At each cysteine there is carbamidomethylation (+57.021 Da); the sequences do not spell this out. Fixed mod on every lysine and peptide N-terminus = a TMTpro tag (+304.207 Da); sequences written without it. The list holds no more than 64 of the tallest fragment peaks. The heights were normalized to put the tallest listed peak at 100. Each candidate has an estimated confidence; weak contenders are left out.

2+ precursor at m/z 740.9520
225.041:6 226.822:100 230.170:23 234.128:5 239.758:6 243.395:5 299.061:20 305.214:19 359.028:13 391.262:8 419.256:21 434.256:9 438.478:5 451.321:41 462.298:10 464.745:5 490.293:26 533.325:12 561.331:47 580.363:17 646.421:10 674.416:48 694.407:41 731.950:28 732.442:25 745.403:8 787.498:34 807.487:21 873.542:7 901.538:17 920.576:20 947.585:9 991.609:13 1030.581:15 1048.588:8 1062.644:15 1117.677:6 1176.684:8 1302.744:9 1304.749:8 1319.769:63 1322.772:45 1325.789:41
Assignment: NAALLNEK
Conf.: 99%
Modified residues: only the fixed ones | Molecular formula: C53[13C]14H115N13[15N]4O19 | Theoretical neutral mass: 1479.8906 Da | Precursor error: -0.8 ppm | Cleavages seen: 7 of 7 | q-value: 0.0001 | Protein match: Uncharacterized protein (Bd1937, Q6MLR9) | Position in protein: 400-407
Fragment ions:
* 674.42 = b4+
* 561.33 = b3+
* 694.41 = y3+
* 451.32 = y1+
* 787.50 = b5+
* 731.95 = parent-H2O++
* 490.29 = b2+
* 732.44 = parent-NH3++
* 419.26 = b1+
* 807.49 = y4+
* 920.58 = y5+
* 305.21 = tag ion
* 901.54 = b6+
* 580.36 = y2+
* 1030.58 = b7+
* 1062.64 = y7+
* 991.61 = y6+
* 462.30 = a2+
* 646.42 = a4+
* 391.26 = a1+
* 873.54 = a6+

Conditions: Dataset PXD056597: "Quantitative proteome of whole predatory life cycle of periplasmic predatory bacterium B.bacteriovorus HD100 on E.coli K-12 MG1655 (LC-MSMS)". The sample originates from Bdellovibrio bacteriovorus HD100. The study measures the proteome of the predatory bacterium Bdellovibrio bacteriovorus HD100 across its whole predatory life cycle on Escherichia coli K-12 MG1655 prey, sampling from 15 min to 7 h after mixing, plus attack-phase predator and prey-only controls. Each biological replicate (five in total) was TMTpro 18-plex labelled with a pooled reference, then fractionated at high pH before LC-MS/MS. Experimental condition: strain: HD100 and K-12 MG1655; material: cell pellet; genotype: wild type; medium: Ca/HEPES buffer. Digested with trypsin. Instrument for these spectra: Orbitrap Fusion Lumos.